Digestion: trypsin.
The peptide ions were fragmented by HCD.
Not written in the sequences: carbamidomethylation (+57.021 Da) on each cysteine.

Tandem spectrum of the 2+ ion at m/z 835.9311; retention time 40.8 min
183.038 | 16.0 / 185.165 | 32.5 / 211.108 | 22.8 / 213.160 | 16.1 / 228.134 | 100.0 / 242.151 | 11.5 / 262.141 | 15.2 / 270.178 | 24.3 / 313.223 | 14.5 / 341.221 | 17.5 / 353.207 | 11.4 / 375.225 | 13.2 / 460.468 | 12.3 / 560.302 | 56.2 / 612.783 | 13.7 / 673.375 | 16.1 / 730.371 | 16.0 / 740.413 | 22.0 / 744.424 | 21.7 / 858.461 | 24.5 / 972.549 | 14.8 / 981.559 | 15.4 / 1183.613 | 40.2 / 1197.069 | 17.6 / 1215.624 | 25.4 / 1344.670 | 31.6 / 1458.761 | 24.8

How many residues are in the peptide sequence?
15 amino acid residues.

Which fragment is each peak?
262.141	y(2) +DK
375.225	y(3) +L
560.302	y(5) +GQ
673.375	y(6) +L
744.424	y(7) +A
858.461	y(8) +N
1215.624	y(11) +DEL
1344.670	y(12) +E
228.134	b(2) +IN
211.108	b(2)-NH3
242.151	int QL

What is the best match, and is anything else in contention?
INVEDELNALGQLDK
Conf.: 0.99

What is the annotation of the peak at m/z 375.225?
m/z 375.225 is due to y(3), that is, the last 3 residues (LDK), charge 1+.

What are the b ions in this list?
b2.

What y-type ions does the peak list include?
y2, y3, y5, y6, y7, y8, y11 and y12.